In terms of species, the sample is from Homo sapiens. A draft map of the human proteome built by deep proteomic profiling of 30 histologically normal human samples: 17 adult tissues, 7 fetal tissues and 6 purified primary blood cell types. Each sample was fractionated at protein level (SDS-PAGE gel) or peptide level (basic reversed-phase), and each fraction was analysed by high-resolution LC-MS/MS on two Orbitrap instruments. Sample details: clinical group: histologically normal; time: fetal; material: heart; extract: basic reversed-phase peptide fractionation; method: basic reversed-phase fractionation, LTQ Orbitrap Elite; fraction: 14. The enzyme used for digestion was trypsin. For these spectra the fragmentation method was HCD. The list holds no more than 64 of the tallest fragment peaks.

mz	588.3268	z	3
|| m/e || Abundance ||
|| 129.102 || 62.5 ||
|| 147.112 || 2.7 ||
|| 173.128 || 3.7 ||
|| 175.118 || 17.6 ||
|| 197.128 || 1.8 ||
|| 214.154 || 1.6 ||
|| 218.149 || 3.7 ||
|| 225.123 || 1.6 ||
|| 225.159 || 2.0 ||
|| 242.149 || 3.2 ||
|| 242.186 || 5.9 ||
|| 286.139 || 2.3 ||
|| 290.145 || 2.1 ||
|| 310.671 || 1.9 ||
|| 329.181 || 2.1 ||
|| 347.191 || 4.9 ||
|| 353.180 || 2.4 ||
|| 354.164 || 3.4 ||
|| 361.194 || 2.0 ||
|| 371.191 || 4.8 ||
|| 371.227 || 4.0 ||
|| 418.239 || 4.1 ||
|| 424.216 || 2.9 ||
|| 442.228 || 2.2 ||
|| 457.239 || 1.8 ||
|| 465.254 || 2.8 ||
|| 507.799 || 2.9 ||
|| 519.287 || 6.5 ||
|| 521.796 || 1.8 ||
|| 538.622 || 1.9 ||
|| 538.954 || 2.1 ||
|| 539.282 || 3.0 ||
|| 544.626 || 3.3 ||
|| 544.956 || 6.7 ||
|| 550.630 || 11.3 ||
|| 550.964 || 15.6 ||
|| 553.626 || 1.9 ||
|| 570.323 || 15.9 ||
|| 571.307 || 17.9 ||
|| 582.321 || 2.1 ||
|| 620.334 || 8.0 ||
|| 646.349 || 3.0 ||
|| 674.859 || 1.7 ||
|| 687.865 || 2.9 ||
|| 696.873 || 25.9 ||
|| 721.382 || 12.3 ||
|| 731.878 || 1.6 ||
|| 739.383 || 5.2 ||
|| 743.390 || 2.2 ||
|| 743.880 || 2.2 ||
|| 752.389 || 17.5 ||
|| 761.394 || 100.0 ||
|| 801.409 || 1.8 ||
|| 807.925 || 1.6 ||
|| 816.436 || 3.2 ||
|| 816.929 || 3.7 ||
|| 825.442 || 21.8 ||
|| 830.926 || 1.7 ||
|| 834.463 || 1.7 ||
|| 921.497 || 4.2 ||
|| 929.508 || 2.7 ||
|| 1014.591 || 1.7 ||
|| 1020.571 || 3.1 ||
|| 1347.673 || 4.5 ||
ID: LKETDRVSITTTKDR, probability 0.99
Chemical formula: C73H131N23O27
Calculated monoisotopic mass: 1761.9585 Da
Precursor error: +0.1 ppm
Explained intensity: 61%
Bond coverage: 13 of 14
Protein's organism: Homo sapiens
Residues the ladder does not order: D5-R6
Matched peaks: y13++ (761.394) | y12++ (696.873) | y14++ (825.442) | y1 (175.118) | y13-H2O++ (752.389) | y14+++ isotope (550.964) | y6 (721.382) | y14+++ (550.630) | y5 (620.334) | y4 (519.287) | b2 (242.186) | y8 (921.497) | y3 (418.239) | b3 (371.227) | y14-NH3++ (816.929) | y14-H2O++ (816.436) | y9 (1020.571) | y11++ (646.349) | y12-H2O++ (687.865) | b8++ (465.254) | b8 (929.508) | precursor-H2O+++ (582.321) | y2 (290.145) | b2-NH3 (225.159) | y6++ (361.194) | y5++ (310.671) | b9++ (521.796) | y7 (834.463)